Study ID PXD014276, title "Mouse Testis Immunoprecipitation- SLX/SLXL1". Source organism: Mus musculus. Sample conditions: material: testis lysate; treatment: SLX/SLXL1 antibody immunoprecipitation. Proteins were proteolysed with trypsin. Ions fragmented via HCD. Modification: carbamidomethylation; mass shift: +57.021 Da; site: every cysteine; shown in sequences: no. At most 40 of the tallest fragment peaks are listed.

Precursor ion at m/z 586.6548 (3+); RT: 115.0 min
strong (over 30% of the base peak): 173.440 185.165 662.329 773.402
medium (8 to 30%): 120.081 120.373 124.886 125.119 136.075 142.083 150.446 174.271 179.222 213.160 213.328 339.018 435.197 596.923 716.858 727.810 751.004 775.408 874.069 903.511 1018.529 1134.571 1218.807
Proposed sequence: VLLGELDDKIVQMER, 0.99
Modified residues: none
Elemental formula: C76H132N20O25S
Theoretical neutral mass: 1756.9393 Da
Matched intensity: 45%
Bond coverage: 7 of 14
Protein match: Coiled-coil domain-containing protein 63 (Ccdc63, Q8CDV6)
Protein positions: 112-126
Organism: Mus musculus
Observed mass: 1756.943 Da
Annotated peaks: a2 185.165, b2 213.160, y3 435.197, y5 662.329, y12^2 716.858, y13^2 773.402, y6 775.408, y7 903.511, y8 1018.529